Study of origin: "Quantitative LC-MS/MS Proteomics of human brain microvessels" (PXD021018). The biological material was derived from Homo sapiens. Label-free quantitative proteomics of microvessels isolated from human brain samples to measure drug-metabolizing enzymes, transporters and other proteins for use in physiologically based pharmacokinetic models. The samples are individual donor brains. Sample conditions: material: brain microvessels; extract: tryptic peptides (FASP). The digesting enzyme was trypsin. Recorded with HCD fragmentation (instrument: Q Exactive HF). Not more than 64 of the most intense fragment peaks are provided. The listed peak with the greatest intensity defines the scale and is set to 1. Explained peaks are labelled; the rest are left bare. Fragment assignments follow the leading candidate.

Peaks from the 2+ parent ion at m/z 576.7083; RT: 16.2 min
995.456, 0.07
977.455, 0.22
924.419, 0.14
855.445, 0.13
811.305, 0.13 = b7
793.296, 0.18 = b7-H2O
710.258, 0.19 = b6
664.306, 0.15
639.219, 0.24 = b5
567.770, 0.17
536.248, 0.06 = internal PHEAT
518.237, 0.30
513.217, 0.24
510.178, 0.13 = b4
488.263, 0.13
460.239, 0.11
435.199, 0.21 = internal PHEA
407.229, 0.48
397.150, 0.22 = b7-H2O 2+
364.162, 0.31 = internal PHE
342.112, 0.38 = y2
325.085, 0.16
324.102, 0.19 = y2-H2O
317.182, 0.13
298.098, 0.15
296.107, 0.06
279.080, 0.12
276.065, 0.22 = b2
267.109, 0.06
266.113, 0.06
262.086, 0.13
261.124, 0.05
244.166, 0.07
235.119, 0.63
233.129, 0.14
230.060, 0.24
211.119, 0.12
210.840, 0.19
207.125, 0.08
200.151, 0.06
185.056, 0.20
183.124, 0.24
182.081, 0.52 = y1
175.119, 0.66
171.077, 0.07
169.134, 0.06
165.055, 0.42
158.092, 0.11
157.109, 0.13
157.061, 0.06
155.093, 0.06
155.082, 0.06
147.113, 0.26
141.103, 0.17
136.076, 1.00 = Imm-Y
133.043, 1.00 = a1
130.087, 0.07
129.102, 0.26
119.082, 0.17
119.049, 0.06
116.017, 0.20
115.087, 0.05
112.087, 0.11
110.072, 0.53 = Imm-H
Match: C[+57.0215]DPHEATC[+57.0215]Y [confident, 99%]
Theoretical neutral mass: 1151.4012 Da; Error: +0.7 ppm; Matched intensity: 41%; Protein match: Fibronectin (FN1, P02751); Organism: Homo sapiens; Peptide ends: one end was not made by the enzyme; Residues whose order the peaks leave open: C1-D2, P3-H4